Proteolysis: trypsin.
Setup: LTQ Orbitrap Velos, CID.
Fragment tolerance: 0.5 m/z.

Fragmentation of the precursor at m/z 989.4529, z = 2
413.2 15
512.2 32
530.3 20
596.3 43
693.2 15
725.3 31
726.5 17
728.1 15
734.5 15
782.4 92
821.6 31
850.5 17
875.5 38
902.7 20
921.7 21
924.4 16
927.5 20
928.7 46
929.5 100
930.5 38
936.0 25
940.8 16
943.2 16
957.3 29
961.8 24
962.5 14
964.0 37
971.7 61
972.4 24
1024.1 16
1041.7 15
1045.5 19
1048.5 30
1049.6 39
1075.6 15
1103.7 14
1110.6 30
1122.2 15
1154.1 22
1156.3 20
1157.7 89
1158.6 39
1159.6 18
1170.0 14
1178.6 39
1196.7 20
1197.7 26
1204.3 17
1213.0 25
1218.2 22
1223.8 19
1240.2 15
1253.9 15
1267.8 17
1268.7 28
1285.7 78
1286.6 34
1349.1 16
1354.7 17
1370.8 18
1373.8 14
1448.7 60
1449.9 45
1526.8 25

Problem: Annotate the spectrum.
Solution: 929.5: y9, 782.4: y8, 1157.7: y11, 1285.7: y12, 1448.7: y13, 1449.9: y13 iso1, 596.3: y6, 1178.6: b10-H2O, 1158.6: y11 iso1, 1049.6: b9, 875.5: y16++, 930.5: y9 iso1, 1286.6: y12 iso1, 512.2: b5-H2O, 821.6: b7, 725.3: y7, 1268.7: y12-NH3, 1526.8: b14, 530.3: b5, 1196.7: b10, 726.5: y7 iso1, 693.2: b6, 413.2: b4-H2O

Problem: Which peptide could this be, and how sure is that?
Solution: {"EVSDVYQDIFGEGSFTGK": "high, 99%"}

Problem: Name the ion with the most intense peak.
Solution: The signal at m/z 929.5 is annotated y9: the last 9 residues (FGEGSFTGK), charge 1+.